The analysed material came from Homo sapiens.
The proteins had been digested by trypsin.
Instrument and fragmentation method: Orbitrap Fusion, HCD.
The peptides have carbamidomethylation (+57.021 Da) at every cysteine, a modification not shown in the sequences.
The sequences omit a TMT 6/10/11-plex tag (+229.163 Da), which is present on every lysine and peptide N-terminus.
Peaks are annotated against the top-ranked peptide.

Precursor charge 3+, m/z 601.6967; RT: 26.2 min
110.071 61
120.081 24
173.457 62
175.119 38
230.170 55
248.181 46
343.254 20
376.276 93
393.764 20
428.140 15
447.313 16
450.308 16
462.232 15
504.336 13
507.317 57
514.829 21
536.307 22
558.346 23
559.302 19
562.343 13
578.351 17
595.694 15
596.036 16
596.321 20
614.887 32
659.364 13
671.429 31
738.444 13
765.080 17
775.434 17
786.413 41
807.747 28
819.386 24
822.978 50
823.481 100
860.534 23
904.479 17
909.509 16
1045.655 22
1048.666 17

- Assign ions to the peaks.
  * 175.119 = y1
* 230.170 = intact tag
* 393.764 = b3²⁺
* 450.308 = b4²⁺
* 462.232 = y4
* 514.829 = b5²⁺
* 558.346 = b6²⁺
* 595.694 = precursor-H2O³⁺
* 614.887 = b7²⁺
* 671.429 = b8²⁺
* 775.434 = y7
* 904.479 = y8

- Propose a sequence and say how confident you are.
  KQALESILASER 99%

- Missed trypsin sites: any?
  Yes, 1; the enzyme did not cut after K1.